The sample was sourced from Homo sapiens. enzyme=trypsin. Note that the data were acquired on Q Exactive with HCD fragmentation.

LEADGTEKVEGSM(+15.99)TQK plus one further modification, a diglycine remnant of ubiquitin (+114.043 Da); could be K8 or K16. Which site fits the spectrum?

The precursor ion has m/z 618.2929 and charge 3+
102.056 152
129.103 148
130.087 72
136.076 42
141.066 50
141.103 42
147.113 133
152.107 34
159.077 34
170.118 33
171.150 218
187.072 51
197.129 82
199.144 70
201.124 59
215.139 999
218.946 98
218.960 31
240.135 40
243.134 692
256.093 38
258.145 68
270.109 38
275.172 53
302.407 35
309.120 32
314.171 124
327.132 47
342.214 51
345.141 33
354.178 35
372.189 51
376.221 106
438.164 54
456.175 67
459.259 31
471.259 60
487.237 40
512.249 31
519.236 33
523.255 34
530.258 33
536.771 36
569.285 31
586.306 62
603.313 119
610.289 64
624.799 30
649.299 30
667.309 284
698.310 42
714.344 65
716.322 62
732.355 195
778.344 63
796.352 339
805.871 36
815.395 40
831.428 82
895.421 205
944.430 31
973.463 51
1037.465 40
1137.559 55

y(6) at 667.309, y(7) at 796.352 and y(8) at 895.421 will fit K8 but will not fit K16. The site of modification is K8; the peptide is LEADGTEK(+114.04)VEGSM(+15.99)TQK.

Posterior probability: 0.99
Peak annotations: 215.139 a(2), 243.134 b(2), 796.352 y(7), 667.309 y(6), 895.421 y(8), 732.355 y(7)-CH4SO, 102.056 immonium E, 129.103 y(1)-H2O, 147.113 y(1), 314.171 b(3), 603.313 y(6)-CH4SO, 376.221 y(3), 831.428 y(8)-CH4SO, 130.087 y(1)-NH3, 258.145 y(2)-NH3, 610.289 y(5), 778.344 y(7)-H2O, 471.259 int. EK(+114.04)V, 1137.559 y(9), 275.172 y(2), 187.072 int. AD, 372.189 int. EK(+114.04), 342.214 int. K(+114.04)V, 141.066 int. GT-H2O, 805.871 y(14)++, 354.178 int. EK(+114.04)-H2O, 523.255 y(4), 159.077 int. GT, 345.141 int. ADGT, 530.258 int. GTEK(+114.04), 459.259 y(4)-CH4SO, 569.285 y(9)++, 624.799 y(10)-H2O++, 649.299 y(6)-H2O